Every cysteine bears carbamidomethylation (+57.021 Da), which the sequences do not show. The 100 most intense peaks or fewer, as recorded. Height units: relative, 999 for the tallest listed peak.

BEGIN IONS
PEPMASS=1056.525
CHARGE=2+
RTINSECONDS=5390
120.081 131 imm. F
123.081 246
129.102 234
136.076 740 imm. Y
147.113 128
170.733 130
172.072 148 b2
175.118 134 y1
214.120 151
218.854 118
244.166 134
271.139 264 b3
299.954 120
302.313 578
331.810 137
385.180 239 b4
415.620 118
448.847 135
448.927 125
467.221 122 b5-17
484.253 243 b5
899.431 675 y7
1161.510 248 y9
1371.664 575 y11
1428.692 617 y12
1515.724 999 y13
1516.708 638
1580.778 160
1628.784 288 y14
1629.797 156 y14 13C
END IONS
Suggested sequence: NGVNVISGPIFDYNYNGLR
How sure: high
Elemental formula: C95H142N26O29; Protein's organism: Mus musculus

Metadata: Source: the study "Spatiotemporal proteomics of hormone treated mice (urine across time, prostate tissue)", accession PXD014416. Sample species: Mus musculus. Sample details: material: urine; treatment: untreated (before hormone pellet); time: 0 weeks. Protein cleavage by trypsin. The fragmentation method was HCD, and the measurements were made on Q Exactive.